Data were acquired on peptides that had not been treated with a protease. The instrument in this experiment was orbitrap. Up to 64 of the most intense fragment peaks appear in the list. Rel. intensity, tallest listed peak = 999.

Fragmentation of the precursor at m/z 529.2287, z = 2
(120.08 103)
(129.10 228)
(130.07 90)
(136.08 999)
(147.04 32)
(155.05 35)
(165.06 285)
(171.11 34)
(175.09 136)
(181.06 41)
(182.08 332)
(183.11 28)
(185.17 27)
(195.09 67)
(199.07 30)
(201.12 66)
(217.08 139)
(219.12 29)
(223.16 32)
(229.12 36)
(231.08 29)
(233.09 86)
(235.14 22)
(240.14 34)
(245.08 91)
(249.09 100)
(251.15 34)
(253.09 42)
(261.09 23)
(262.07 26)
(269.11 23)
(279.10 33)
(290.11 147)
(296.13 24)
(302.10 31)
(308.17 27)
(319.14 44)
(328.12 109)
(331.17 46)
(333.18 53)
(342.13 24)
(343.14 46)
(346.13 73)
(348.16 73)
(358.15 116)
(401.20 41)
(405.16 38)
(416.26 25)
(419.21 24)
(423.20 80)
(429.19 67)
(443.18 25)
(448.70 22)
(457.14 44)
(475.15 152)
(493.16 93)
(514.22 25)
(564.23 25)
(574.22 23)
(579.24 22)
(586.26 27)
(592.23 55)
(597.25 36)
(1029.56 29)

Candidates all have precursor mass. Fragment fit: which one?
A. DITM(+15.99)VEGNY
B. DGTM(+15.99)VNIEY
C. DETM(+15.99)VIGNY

Best fit: C

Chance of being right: 0.99
Fragment matches:
  136.08 immonium Y
  171.11 internal-IG
  182.08 y1
  217.08 a2
  231.08 internal-TM(+15.99)-H2O
  245.08 b2
  249.09 internal-TM(+15.99)
  279.10 y2-NH3
  296.13 y2
  328.12 b3-H2O
  346.13 b3
  348.16 internal-TM(+15.99)V
  475.15 b4-H2O
  493.16 b4
  564.23 a5
  574.22 b5-H2O
  592.23 b5